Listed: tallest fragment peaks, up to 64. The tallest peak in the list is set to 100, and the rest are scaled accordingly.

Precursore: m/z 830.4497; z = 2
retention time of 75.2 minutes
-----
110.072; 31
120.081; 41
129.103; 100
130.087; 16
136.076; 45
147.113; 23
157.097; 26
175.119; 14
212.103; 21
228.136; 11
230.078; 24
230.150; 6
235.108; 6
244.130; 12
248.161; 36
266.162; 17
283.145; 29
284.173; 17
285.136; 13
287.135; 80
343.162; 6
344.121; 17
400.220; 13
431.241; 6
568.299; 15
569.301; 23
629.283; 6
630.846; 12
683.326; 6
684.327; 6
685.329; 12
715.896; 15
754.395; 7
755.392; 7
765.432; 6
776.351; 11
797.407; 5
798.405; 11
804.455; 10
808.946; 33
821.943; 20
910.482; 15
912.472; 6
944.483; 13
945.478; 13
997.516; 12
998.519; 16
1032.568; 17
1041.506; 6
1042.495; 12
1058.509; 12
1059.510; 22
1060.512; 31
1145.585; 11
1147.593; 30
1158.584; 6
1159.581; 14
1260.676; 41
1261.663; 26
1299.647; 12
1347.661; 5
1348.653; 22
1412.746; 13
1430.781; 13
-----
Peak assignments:
y1 +K 147.113
y2 +T 248.161
y7 804.455
y9 +ID 1032.568
y10 +D 1147.593
y11 +I 1260.676
y11 2+ 630.846
y13 +GI 1430.781
y13 2+ 715.896
y14 2+ +V 765.432
b3 +(+43.01)-SVG 287.135
b4 +I 400.220
b12 1299.647
b13 +I 1412.746
y1-H2O 129.103
y1-NH3 130.087
y2-H2O 230.150
b2-H2O 212.103
precursor-NH3 2+ 821.943
Possible identities:
- (+43.01)-SVGIIDIDRETGITK: highly likely
Modified residues: carbamylation on the N-terminus
Molecular formula: C70H122N20O26
Calculated monoisotopic mass: 1658.8839 Da
Precursor mass error: +0.6 ppm
Intensity explained: 41%
Backbone bonds with an ion: 10 of 14
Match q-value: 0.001
Measured neutral mass: 1658.885 Da
Order taken from the database: I7-D8, R9-G12

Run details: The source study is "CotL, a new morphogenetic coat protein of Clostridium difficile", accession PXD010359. Sample source (organism): Clostridioides difficile 630. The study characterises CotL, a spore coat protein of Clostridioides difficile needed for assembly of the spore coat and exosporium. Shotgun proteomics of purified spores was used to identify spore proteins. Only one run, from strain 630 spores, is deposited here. Recorded for this sample: strain: 630; material: spores; extract: total spore proteins, urea 8 M. Digestion of the proteins employed trypsin. Instrument: Q Exactive HF; fragmentation: HCD.